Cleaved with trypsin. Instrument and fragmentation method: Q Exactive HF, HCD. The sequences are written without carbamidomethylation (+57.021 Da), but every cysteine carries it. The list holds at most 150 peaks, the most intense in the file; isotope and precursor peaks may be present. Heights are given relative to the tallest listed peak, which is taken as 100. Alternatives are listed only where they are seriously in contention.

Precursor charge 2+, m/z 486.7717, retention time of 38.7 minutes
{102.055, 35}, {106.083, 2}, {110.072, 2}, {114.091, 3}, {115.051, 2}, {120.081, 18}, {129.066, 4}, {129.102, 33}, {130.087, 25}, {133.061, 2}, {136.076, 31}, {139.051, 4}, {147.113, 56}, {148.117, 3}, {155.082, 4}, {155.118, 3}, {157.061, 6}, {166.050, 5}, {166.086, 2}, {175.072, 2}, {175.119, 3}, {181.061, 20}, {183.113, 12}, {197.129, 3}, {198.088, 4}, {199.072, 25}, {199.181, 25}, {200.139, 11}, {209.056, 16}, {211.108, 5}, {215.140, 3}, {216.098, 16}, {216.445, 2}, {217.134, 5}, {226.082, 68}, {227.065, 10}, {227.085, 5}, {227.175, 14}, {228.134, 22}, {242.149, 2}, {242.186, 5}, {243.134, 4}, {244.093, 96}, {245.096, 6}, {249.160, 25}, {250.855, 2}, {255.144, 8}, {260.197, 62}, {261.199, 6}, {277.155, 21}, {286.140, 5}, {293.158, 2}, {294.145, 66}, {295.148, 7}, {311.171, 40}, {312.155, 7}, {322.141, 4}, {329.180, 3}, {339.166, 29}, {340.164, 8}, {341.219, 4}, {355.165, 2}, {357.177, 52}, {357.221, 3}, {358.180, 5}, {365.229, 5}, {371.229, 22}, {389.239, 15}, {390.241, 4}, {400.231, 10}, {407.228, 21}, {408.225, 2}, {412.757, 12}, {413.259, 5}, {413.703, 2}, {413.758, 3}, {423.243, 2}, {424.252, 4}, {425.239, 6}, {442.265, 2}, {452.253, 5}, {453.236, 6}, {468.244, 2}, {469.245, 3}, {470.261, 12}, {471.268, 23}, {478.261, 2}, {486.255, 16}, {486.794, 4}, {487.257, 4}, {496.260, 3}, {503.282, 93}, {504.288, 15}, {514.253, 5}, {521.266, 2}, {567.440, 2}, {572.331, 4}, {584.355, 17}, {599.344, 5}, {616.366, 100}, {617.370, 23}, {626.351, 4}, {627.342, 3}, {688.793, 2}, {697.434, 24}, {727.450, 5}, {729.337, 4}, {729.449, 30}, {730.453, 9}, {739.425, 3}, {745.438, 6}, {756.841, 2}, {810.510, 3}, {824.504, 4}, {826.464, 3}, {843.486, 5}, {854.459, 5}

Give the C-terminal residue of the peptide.
Lysine, symbol K.

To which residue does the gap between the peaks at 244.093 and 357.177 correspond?
gap=113.084; residue=leucine or isoleucine (L/I); residue mass=113.084

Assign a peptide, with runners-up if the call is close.
  ENILNELK (prob. 0.99)

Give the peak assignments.
102.055 a1; 129.102 y1-H2O; 130.087 y1-NH3; 147.113 y1; 148.117 y1+i; 199.181 int(IL-CO); 200.139 int(NI-CO); 215.140 int(EL-CO); 216.098 a2; 226.082 b2-H2O; 227.065 b2-NH3; 227.085 b2-H2O+i; 227.175 int(IL); 228.134 int(NI); 242.186 y2-H2O; 243.134 int(EL); 244.093 b2; 245.096 b2+i; 260.197 y2; 261.199 y2+i; 329.180 a3; 339.166 b3-H2O; 341.219 int(NIL); 357.177 b3; 358.180 b3+i; 365.229 y6(2+); 371.229 y3-H2O; 389.239 y3; 390.241 y3+i; 442.265 a4; 452.253 b4-H2O; 453.236 b4-NH3; 470.261 b4; 478.261 prec-NH3(2+); 503.282 y4; 504.288 y4+i; 599.344 y5-NH3; 616.366 y5; 617.370 y5+i; 729.449 y6; 730.453 y6+i; 826.464 y7-NH3; 843.486 y7

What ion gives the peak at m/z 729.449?
The peak at m/z 729.449 is y6: the last 6 residues (ILNELK), charge 1+.

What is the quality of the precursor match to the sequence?
Calculated m/z 486.7717 implies an error of +0.1 ppm.

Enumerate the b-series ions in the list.
b2, b3 and b4.

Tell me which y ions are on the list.
y1, y2, y3, y4, y5, y6 and y7.